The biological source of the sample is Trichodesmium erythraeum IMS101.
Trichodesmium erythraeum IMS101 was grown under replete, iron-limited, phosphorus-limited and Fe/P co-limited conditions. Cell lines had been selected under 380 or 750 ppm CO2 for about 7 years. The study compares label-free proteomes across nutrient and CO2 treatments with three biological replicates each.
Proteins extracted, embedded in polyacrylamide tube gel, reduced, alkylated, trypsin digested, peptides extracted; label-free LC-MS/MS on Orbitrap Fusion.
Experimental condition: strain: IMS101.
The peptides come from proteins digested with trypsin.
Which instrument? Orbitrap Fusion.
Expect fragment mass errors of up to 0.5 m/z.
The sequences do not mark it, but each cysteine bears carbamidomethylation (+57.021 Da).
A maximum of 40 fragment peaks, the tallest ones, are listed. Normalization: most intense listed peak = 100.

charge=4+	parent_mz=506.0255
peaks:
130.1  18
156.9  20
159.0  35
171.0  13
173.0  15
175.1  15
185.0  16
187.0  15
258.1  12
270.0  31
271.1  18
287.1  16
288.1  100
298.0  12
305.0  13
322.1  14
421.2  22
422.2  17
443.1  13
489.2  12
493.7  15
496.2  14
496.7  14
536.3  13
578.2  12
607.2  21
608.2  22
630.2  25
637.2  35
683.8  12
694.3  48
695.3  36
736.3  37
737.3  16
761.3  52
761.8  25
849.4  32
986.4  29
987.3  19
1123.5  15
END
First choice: IADTVGVIEHHIVSFDLR
Estimated probability: 0.99
Mods: none
Bond coverage: 9 of 17
Protein: 7-cyano-7-deazaguanine synthase (queC, Q114E1)
Position in protein: 48-65
Species: Trichodesmium erythraeum
Measured neutral mass: 2020.073 Da
Marked peaks:
y2: 288.1
y13++: 761.3
y6: 736.3
y5: 637.2
y7: 849.4
y2-H2O: 270.0
y8: 986.4
a2 or y1-H2O: 156.9
y8 13C: 987.3
b2: 185.0
y6 13C: 737.3
y8++: 493.7
y1: 175.1
y9: 1123.5
b13-H2O++ or y11++: 683.8